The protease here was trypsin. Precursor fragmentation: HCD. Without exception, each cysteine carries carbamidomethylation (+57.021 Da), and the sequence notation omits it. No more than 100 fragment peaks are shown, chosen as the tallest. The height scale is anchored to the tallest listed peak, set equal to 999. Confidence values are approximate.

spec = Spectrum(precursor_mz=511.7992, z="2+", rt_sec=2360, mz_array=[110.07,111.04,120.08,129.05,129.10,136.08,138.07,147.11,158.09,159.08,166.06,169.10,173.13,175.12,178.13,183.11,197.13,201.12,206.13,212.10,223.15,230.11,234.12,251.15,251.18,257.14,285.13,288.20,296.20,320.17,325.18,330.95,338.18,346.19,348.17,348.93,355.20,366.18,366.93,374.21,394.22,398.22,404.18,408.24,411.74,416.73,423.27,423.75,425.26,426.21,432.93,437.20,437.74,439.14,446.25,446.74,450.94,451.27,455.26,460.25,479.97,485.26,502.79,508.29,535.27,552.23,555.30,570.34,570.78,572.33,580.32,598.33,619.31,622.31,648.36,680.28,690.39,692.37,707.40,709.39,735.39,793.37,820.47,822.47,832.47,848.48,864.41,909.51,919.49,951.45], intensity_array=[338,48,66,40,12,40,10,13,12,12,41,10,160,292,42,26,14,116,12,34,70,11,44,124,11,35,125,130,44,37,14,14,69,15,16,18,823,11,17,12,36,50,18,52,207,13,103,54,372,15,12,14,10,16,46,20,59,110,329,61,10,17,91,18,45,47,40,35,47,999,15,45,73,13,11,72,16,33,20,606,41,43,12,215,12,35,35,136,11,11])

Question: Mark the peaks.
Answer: imm. H (110.07); imm. F (120.08); y1-NH3 (158.09); a2 (173.13); y1 (175.12); b2-H2O (183.11); b2 (201.12); LH-CO internal (223.15); LH internal (251.15); HF-CO internal (257.14); HF internal (285.13); y2 (288.20); b3-H2O (296.20); SLH-H2O internal (320.17); SLH internal (338.18); y5(2+) (355.20); LHF internal (398.22); y3-NH3 (408.24); y6(2+) (411.74); a4 (423.27); y3 (425.26); y7-H2O(2+) (446.25); y7-NH3(2+) (446.74); b4 (451.27); y7(2+) (455.26); precursor-H2O(2+) (502.79); y4-NH3 (555.30); a5 (570.34); y4 (572.33); b5-H2O (580.32); b5 (598.33); y5-NH3 (692.37); a6 (707.40); y5 (709.39); b6 (735.39); y6 (822.47); b7 (848.48); y7 (909.51)

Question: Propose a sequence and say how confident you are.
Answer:
* LSLHFHLR [99%]